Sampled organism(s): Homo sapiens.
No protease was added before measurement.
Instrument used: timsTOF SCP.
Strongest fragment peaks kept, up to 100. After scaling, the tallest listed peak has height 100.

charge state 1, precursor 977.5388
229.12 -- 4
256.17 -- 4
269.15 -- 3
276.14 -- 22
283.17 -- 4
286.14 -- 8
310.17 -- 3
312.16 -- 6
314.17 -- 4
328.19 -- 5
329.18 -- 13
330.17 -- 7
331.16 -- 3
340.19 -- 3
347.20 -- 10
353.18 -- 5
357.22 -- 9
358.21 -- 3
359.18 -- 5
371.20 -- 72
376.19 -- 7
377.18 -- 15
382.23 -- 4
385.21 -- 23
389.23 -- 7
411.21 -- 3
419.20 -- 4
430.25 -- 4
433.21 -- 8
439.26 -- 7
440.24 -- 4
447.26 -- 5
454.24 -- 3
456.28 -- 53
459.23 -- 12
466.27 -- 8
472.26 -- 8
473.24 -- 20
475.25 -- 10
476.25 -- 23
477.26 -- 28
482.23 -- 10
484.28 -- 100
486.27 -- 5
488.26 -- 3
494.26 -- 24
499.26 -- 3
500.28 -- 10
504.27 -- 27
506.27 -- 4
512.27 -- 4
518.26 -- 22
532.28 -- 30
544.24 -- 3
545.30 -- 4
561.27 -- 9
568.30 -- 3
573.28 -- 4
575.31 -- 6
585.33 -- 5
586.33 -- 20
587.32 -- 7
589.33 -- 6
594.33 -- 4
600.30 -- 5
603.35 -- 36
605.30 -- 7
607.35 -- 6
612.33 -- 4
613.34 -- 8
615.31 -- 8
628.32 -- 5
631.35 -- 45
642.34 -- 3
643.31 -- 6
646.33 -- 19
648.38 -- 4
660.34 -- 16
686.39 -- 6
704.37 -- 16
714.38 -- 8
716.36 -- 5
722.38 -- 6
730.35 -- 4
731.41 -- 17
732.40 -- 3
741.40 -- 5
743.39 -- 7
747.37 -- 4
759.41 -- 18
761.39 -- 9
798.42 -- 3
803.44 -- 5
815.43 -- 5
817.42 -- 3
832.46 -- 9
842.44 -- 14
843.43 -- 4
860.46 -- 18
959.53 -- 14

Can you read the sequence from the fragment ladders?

The precursor at m/z 977.5388, charge 1+, has a neutral mass of 976.532 Da.

The y-ion series, read from the C-terminus, with a start of 19.018 (water plus a proton):
y? 347.20: +328.18 = an open gap
y? 494.26: +147.06 = F
y? 607.35: +113.09 = L/I
y? 722.38: +115.03 = D
MH+ - last y ion: 255.16 = a gap consistent with R + V

The b series is read from the N-terminus and starts from a proton (1.007):
b? 256.17: +255.16 = a gap consistent with R + V
b? 371.20: +115.03 = D
b? 484.28: +113.08 = L/I
b? 631.35: +147.07 = F
b? 759.41: +128.06 = Q
b? 860.46: +101.05 = T
Last b ion to MH+ minus water: 99.07 = V

The steps fix {255.16}DLFQTV, where a mass stands for residues that they leave open. L stands for leucine or isoleucine, which have the same mass.

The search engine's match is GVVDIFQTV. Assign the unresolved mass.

The gap of 255.16 is GVV, calculated 255.158.
The whole peptide comes to 976.523 Da, against 976.532 measured.

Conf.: near certain, 99%
Fragment ions: y3+ +QTV (347.20), y4+ +F (494.26), y5+ +I (607.35), y6+ +D (722.38), b3+ +GVV (256.17), b4+ +D (371.20), b5+ +I (484.28), b6+ +F (631.35), b7+ +Q (759.41), b8+ +T (860.46), y3-H2O+ (329.18), y4-H2O+ (476.25), y5-H2O+ (589.33), y6-H2O+ (704.37), y7-H2O+ (803.44), b4-H2O+ (353.18), b5-H2O+ (466.27), b6-H2O+ (613.34), b7-H2O+ (741.40), b8-H2O+ (842.44), b8-NH3+ (843.43), a5+ (456.28), a6+ (603.35), a7+ (731.41), a8+ (832.46), precursor-H2O+ (959.53), int(VVD) (314.17), int(VDI) (328.19), int(FQT-H2O) (359.18), int(DIF) (376.19), int(FQT) (377.18), int(VDIF) (475.25)